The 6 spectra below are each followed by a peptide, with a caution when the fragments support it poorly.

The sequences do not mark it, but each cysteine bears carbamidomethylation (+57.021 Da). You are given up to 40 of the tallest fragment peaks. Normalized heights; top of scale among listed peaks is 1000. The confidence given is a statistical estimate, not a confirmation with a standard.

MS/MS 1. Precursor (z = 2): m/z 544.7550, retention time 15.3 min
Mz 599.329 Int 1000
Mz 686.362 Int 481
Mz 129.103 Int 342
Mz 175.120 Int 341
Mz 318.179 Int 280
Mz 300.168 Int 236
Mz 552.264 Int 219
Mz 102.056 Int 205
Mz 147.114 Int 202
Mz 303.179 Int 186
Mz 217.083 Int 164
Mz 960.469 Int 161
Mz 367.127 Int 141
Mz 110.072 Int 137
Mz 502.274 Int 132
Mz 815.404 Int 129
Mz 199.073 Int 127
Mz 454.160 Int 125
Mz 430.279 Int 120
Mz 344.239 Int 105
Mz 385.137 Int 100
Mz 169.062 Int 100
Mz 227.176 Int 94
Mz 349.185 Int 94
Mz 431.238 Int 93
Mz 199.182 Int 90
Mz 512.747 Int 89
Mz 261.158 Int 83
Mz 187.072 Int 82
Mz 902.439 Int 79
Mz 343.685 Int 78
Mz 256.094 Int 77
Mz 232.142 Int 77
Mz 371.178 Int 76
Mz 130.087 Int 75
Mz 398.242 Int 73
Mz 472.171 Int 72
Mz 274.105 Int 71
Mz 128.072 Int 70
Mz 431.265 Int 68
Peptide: Q[Deamidated]GSESPAQAGR, probability 99%
Taxon: Homo sapiens
Peak identities:
Mz 599.329 Int 1000 [y(6)]
Mz 686.362 Int 481 [y(7)]
Mz 129.103 Int 342 [?]
Mz 175.120 Int 341 [y(1)]
Mz 318.179 Int 280 [?]
Mz 300.168 Int 236 [y(6) 2+]
Mz 552.264 Int 219 [?]
Mz 102.056 Int 205 [a(1)]
Mz 147.114 Int 202 [?]
Mz 303.179 Int 186 [y(3)]
Mz 217.083 Int 164 [internal SE]
Mz 960.469 Int 161 [?]
Mz 367.127 Int 141 [?]
Mz 110.072 Int 137 [?]
Mz 502.274 Int 132 [y(5)]
Mz 815.404 Int 129 [y(8)]
Mz 199.073 Int 127 [internal SE-H2O]
Mz 454.160 Int 125 [?]
Mz 430.279 Int 120 [?]
Mz 344.239 Int 105 [?]
Mz 385.137 Int 100 [b(4)-H2O]
Mz 169.062 Int 100 [b(2)-H2O]
Mz 227.176 Int 94 [?]
Mz 349.185 Int 94 [?]
Mz 431.238 Int 93 [y(4)]
Mz 199.182 Int 90 [?]
Mz 512.747 Int 89 [?]
Mz 261.158 Int 83 [?]
Mz 187.072 Int 82 [b(2)]
Mz 902.439 Int 79 [y(9)]
Mz 343.685 Int 78 [y(7) 2+]
Mz 256.094 Int 77 [b(3)-H2O]
Mz 232.142 Int 77 [y(2)]
Mz 371.178 Int 76 [?]
Mz 130.087 Int 75 [?]
Mz 398.242 Int 73 [?]
Mz 472.171 Int 72 [b(5)-H2O]
Mz 274.105 Int 71 [b(3)]
Mz 128.072 Int 70 [?]
Mz 431.265 Int 68 [?]

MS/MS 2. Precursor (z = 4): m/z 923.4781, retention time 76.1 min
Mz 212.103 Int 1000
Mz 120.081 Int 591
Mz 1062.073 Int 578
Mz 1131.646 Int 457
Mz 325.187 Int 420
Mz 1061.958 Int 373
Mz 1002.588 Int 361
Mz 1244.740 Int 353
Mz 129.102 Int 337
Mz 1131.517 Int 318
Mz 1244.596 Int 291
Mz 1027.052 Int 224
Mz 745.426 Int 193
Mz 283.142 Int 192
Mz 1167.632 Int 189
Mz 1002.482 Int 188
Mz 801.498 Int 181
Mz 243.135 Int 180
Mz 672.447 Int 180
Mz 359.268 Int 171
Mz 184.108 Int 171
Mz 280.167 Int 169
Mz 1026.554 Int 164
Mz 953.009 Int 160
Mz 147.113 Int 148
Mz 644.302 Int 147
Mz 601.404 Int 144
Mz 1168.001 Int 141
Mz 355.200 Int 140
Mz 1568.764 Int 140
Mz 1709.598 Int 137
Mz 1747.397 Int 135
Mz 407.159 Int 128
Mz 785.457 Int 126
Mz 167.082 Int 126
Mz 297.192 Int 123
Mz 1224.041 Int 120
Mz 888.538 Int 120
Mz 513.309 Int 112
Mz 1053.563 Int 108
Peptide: GVIKDKYGKDATNVGDEGGFAPNILENSEALELVK, probability 60%
Peak identities:
Mz 212.103 Int 1000 [?]
Mz 120.081 Int 591 [immonium F]
Mz 1062.073 Int 578 [?]
Mz 1131.646 Int 457 [?]
Mz 325.187 Int 420 [?]
Mz 1061.958 Int 373 [?]
Mz 1002.588 Int 361 [?]
Mz 1244.740 Int 353 [?]
Mz 129.102 Int 337 [a(2)]
Mz 1131.517 Int 318 [?]
Mz 1244.596 Int 291 [?]
Mz 1027.052 Int 224 [?]
Mz 745.426 Int 193 [?]
Mz 283.142 Int 192 [?]
Mz 1167.632 Int 189 [?]
Mz 1002.482 Int 188 [?]
Mz 801.498 Int 181 [?]
Mz 243.135 Int 180 [?]
Mz 672.447 Int 180 [?]
Mz 359.268 Int 171 [y(3)]
Mz 184.108 Int 171 [?]
Mz 280.167 Int 169 [?]
Mz 1026.554 Int 164 [?]
Mz 953.009 Int 160 [?]
Mz 147.113 Int 148 [y(1)]
Mz 644.302 Int 147 [?]
Mz 601.404 Int 144 [?]
Mz 1168.001 Int 141 [?]
Mz 355.200 Int 140 [?]
Mz 1568.764 Int 140 [?]
Mz 1709.598 Int 137 [?]
Mz 1747.397 Int 135 [?]
Mz 407.159 Int 128 [?]
Mz 785.457 Int 126 [?]
Mz 167.082 Int 126 [?]
Mz 297.192 Int 123 [?]
Mz 1224.041 Int 120 [?]
Mz 888.538 Int 120 [?]
Mz 513.309 Int 112 [b(5)]
Mz 1053.563 Int 108 [?]

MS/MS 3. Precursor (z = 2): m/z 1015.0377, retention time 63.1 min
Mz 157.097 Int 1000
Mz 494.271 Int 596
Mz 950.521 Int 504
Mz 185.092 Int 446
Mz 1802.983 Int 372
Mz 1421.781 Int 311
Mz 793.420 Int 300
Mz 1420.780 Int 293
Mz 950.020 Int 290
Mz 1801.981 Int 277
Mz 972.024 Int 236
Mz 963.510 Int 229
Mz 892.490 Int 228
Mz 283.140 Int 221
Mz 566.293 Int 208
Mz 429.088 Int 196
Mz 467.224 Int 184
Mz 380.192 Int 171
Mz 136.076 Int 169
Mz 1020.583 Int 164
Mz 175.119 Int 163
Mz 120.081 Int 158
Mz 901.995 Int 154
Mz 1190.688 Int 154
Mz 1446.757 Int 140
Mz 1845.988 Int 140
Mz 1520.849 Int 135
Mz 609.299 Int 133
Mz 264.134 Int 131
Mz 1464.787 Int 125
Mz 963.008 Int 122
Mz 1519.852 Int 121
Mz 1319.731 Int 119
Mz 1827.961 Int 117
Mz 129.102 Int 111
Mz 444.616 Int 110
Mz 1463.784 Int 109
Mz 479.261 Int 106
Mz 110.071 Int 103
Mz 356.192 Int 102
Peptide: [Carbamyl]-SPPGQVTEAVKVAIDVGYR, probability 99%
Taxon: Homo sapiens
Peak identities:
Mz 157.097 Int 1000 [?]
Mz 494.271 Int 596 [y(4)]
Mz 950.521 Int 504 [y(18) 2+ iso1]
Mz 185.092 Int 446 [?]
Mz 1802.983 Int 372 [y(17) iso1]
Mz 1421.781 Int 311 [b(14) iso1]
Mz 793.420 Int 300 [y(7)]
Mz 1420.780 Int 293 [b(14)]
Mz 950.020 Int 290 [y(18) 2+]
Mz 1801.981 Int 277 [y(17)]
Mz 972.024 Int 236 [?]
Mz 963.510 Int 229 [?]
Mz 892.490 Int 228 [y(8)]
Mz 283.140 Int 221 [internal PGQ]
Mz 566.293 Int 208 [?]
Mz 429.088 Int 196 [?]
Mz 467.224 Int 184 [?]
Mz 380.192 Int 171 [internal PPGQ]
Mz 136.076 Int 169 [immonium Y]
Mz 1020.583 Int 164 [y(9)]
Mz 175.119 Int 163 [y(1)]
Mz 120.081 Int 158 [?]
Mz 901.995 Int 154 [?]
Mz 1190.688 Int 154 [y(11)]
Mz 1446.757 Int 140 [?]
Mz 1845.988 Int 140 [?]
Mz 1520.849 Int 135 [y(14) iso1]
Mz 609.299 Int 133 [b(6)]
Mz 264.134 Int 131 [?]
Mz 1464.787 Int 125 [?]
Mz 963.008 Int 122 [?]
Mz 1519.852 Int 121 [y(14)]
Mz 1319.731 Int 119 [y(12)]
Mz 1827.961 Int 117 [?]
Mz 129.102 Int 111 [?]
Mz 444.616 Int 110 [?]
Mz 1463.784 Int 109 [?]
Mz 479.261 Int 106 [internal PPGQV]
Mz 110.071 Int 103 [?]
Mz 356.192 Int 102 [?]

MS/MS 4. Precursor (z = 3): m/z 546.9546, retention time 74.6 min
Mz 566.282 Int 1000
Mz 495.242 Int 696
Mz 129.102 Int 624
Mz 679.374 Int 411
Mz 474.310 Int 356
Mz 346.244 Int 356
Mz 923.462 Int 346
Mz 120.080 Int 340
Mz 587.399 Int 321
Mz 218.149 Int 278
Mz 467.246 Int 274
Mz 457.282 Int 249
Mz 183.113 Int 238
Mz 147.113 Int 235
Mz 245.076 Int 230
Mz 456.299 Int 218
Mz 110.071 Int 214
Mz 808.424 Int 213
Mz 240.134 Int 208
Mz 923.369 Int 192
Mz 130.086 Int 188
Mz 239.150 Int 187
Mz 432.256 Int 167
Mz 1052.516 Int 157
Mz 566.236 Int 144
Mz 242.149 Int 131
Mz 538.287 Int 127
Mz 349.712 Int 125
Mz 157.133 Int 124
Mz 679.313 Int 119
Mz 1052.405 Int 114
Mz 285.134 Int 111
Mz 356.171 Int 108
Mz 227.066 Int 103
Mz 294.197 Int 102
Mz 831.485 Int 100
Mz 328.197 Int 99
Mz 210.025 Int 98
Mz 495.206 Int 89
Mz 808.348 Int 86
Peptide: [Gln->pyro-Glu]-QVFHALEDELQKAK, probability 99%
Taxon: Homo sapiens
Peak identities:
Mz 566.282 Int 1000 [?]
Mz 495.242 Int 696 [?]
Mz 129.102 Int 624 [y(1)-H2O]
Mz 679.374 Int 411 [?]
Mz 474.310 Int 356 [?]
Mz 346.244 Int 356 [y(3)]
Mz 923.462 Int 346 [?]
Mz 120.080 Int 340 [immonium F]
Mz 587.399 Int 321 [?]
Mz 218.149 Int 278 [y(2)]
Mz 467.246 Int 274 [?]
Mz 457.282 Int 249 [?]
Mz 183.113 Int 238 [a(2)]
Mz 147.113 Int 235 [y(1)]
Mz 245.076 Int 230 [internal ED]
Mz 456.299 Int 218 [?]
Mz 110.071 Int 214 [immonium H]
Mz 808.424 Int 213 [?]
Mz 240.134 Int 208 [?]
Mz 923.369 Int 192 [?]
Mz 130.086 Int 188 [y(1)-NH3]
Mz 239.150 Int 187 [?]
Mz 432.256 Int 167 [?]
Mz 1052.516 Int 157 [?]
Mz 566.236 Int 144 [?]
Mz 242.149 Int 131 [internal LQ]
Mz 538.287 Int 127 [?]
Mz 349.712 Int 125 [y(6)-H2O 2+]
Mz 157.133 Int 124 [?]
Mz 679.313 Int 119 [?]
Mz 1052.405 Int 114 [?]
Mz 285.134 Int 111 [internal FH]
Mz 356.171 Int 108 [internal FHA]
Mz 227.066 Int 103 [internal ED-H2O]
Mz 294.197 Int 102 [y(5) 2+]
Mz 831.485 Int 100 [?]
Mz 328.197 Int 99 [internal QKA]
Mz 210.025 Int 98 [?]
Mz 495.206 Int 89 [?]
Mz 808.348 Int 86 [?]

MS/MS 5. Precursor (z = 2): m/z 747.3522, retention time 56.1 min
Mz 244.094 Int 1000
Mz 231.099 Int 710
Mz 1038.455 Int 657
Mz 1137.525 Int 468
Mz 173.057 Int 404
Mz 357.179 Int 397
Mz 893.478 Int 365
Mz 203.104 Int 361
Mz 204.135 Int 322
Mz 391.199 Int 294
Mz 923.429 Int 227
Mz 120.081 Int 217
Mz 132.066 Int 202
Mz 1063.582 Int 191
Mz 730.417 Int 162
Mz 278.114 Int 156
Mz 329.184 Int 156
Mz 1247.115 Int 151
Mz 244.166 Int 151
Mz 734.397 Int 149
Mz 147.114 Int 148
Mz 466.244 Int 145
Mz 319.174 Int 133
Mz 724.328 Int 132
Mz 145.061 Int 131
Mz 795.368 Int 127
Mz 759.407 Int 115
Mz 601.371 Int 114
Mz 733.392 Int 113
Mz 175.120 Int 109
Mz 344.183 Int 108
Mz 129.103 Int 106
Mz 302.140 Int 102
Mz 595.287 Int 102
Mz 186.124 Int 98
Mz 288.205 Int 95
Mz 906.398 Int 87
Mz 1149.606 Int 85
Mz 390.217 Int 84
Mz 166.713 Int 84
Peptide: [Carbamyl]-EALVDQAEEFSGR, probability 99%
Peak identities:
Mz 244.094 Int 1000 [b(2)]
Mz 231.099 Int 710 [?]
Mz 1038.455 Int 657 [y(9)]
Mz 1137.525 Int 468 [y(10)]
Mz 173.057 Int 404 [b(1)]
Mz 357.179 Int 397 [b(3)]
Mz 893.478 Int 365 [?]
Mz 203.104 Int 361 [?]
Mz 204.135 Int 322 [?]
Mz 391.199 Int 294 [?]
Mz 923.429 Int 227 [y(8)]
Mz 120.081 Int 217 [immonium F]
Mz 132.066 Int 202 [?]
Mz 1063.582 Int 191 [?]
Mz 730.417 Int 162 [?]
Mz 278.114 Int 156 [?]
Mz 329.184 Int 156 [a(3)]
Mz 1247.115 Int 151 [?]
Mz 244.166 Int 151 [?]
Mz 734.397 Int 149 [?]
Mz 147.114 Int 148 [?]
Mz 466.244 Int 145 [y(4)]
Mz 319.174 Int 133 [y(3)]
Mz 724.328 Int 132 [y(6)]
Mz 145.061 Int 131 [a(1)]
Mz 795.368 Int 127 [y(7)]
Mz 759.407 Int 115 [?]
Mz 601.371 Int 114 [?]
Mz 733.392 Int 113 [?]
Mz 175.120 Int 109 [y(1)]
Mz 344.183 Int 108 [?]
Mz 129.103 Int 106 [?]
Mz 302.140 Int 102 [?]
Mz 595.287 Int 102 [y(5)]
Mz 186.124 Int 98 [?]
Mz 288.205 Int 95 [?]
Mz 906.398 Int 87 [y(8)-NH3]
Mz 1149.606 Int 85 [?]
Mz 390.217 Int 84 [?]
Mz 166.713 Int 84 [?]

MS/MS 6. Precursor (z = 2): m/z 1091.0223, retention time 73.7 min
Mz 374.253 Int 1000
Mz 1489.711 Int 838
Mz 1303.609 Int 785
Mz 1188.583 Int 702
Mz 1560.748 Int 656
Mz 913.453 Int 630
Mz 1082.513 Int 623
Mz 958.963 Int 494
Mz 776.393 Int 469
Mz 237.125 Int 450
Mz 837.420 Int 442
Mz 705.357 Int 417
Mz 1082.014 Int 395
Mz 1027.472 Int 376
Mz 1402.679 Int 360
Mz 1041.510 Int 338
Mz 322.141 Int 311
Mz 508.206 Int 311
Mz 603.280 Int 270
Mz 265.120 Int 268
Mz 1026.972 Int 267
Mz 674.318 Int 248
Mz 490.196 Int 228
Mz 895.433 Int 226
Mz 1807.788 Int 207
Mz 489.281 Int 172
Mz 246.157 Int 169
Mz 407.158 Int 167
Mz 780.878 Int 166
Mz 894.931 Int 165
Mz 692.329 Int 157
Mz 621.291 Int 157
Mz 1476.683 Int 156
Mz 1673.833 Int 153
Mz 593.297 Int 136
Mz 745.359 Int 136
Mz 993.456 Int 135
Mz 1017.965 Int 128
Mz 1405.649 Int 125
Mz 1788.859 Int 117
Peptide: TYGADLASVDFQHASEDARK, probability 99%
Taxon: Homo sapiens
Peak identities:
Mz 374.253 Int 1000 [y(3)]
Mz 1489.711 Int 838 [y(13)]
Mz 1303.609 Int 785 [y(11)]
Mz 1188.583 Int 702 [y(10)]
Mz 1560.748 Int 656 [y(14)]
Mz 913.453 Int 630 [y(8)]
Mz 1082.513 Int 623 [p-NH3 2+]
Mz 958.963 Int 494 [y(18) 2+]
Mz 776.393 Int 469 [y(7)]
Mz 237.125 Int 450 [a(2)]
Mz 837.420 Int 442 [y(15) 2+]
Mz 705.357 Int 417 [y(6)]
Mz 1082.014 Int 395 [p-H2O 2+]
Mz 1027.472 Int 376 [?]
Mz 1402.679 Int 360 [y(12)]
Mz 1041.510 Int 338 [y(9)]
Mz 322.141 Int 311 [b(3)]
Mz 508.206 Int 311 [b(5)]
Mz 603.280 Int 270 [b(6)-H2O]
Mz 265.120 Int 268 [b(2)]
Mz 1026.972 Int 267 [?]
Mz 674.318 Int 248 [b(7)-H2O]
Mz 490.196 Int 228 [b(5)-H2O]
Mz 895.433 Int 226 [y(16) 2+ iso1]
Mz 1807.788 Int 207 [b(17)]
Mz 489.281 Int 172 [y(4)]
Mz 246.157 Int 169 [?]
Mz 407.158 Int 167 [internal YGAD]
Mz 780.878 Int 166 [y(14) 2+]
Mz 894.931 Int 165 [y(16) 2+]
Mz 692.329 Int 157 [b(7)]
Mz 621.291 Int 157 [b(6)]
Mz 1476.683 Int 156 [b(14)]
Mz 1673.833 Int 153 [y(15)]
Mz 593.297 Int 136 [a(6)]
Mz 745.359 Int 136 [y(13) 2+]
Mz 993.456 Int 135 [b(10)]
Mz 1017.965 Int 128 [b(19) 2+]
Mz 1405.649 Int 125 [b(13)]
Mz 1788.859 Int 117 [y(16)]

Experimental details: The material is from Homo sapiens. Enzymatic digestion was performed using trypsin. Note that fragmentation was by HCD.